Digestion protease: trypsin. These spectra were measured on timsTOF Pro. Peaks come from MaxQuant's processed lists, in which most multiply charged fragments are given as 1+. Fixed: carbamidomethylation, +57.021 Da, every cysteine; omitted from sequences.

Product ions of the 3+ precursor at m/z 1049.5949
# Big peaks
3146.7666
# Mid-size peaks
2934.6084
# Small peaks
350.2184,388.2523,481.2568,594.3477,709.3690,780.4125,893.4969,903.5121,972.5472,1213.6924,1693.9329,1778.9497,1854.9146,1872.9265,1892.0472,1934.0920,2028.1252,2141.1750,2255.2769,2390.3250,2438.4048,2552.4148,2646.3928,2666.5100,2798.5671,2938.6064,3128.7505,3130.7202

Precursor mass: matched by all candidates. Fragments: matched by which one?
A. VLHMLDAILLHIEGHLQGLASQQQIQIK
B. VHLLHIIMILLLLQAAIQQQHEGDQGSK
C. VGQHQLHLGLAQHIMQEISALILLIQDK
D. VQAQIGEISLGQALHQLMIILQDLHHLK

Candidate A.

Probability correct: 0.99
Peaks accounted for:
b3: 350.2184
y3: 388.2523
b4: 481.2568
b5: 594.3477
b6: 709.3690
b7: 780.4125
b8: 893.4969
b16^2: 903.5121
y8: 972.5472
y11: 1213.6924
b17: 1934.0920
y18: 2028.1252
y19: 2141.1750
b22: 2390.3250
y22: 2438.4048
b24: 2646.3928
y24: 2666.5100
y26: 2934.6084
precursor: 3146.7666